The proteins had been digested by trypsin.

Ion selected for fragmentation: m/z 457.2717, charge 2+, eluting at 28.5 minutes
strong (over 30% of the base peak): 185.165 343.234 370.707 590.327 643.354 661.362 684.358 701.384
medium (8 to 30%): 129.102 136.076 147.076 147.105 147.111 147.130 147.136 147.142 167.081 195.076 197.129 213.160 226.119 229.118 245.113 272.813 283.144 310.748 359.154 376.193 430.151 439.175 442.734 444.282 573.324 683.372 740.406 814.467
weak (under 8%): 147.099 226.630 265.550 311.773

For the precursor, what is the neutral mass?
Result 912.529 Da; calc: (m/z − 1.00728) × 2.

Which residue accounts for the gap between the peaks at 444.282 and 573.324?
The separation is 129.042, consistent with glutamate (E) at residue mass 129.043.

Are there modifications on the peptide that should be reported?
No, none.

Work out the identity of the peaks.
147.111: y_1; 343.234: y_3; 444.282: y_4; 573.324: y_5; 701.384: y_6; 814.467: y_7; 213.160: b_2; 129.102: y_1-H2O; 683.372: y_6-H2O; 684.358: y_6-NH3; 185.165: a_2; 197.129: int. PV; 359.154: int. QET

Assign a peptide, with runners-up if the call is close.
VIQETPVK (near certain, 99%)